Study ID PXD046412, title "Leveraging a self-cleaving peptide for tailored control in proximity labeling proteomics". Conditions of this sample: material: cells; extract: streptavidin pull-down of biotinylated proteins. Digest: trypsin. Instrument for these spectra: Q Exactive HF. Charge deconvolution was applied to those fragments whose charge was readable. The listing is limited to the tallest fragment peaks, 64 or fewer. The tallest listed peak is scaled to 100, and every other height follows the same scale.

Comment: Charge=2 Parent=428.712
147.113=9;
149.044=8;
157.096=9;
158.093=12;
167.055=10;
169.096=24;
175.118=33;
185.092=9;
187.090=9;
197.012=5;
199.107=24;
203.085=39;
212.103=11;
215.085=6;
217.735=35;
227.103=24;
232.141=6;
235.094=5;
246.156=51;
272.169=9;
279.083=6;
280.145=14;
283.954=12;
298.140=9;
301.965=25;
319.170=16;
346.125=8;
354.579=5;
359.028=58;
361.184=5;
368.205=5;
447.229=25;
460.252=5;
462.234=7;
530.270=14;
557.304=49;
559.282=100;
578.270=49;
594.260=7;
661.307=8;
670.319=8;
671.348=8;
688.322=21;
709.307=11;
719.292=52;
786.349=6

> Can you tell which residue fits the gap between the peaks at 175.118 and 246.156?
For a gap of 71.038, the match is alanine (A), with residue mass 71.037.

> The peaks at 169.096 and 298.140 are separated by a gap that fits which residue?
The spacing of 129.044 matches glutamate (E), whose residue mass is 129.043.

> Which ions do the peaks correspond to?
| m/z | ion |
|---|---|
| 175.118 | y1 +R |
| 246.156 | y2 +A |
| 361.184 | y3 +D |
| 462.234 | y4 +T |
| 559.282 | y5 +P |
| 280.145 | y5++ |
| 688.322 | y6 +E |
| 169.096 | b2 +AP |
| 298.140 | b3 +E |
| 158.093 | y1-NH3 |
| 670.319 | y6-H2O |

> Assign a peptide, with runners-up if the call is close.
APEPTDAR
Reliability: confident

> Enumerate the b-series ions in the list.
b2 and b3.

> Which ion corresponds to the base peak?
For m/z 559.282, the assignment is y5: the last 5 residues (PTDAR), charge 1+.

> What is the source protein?
17S U2 SnRNP complex component HTATSF1 (HTATSF1, O43719), residues 105 to 112.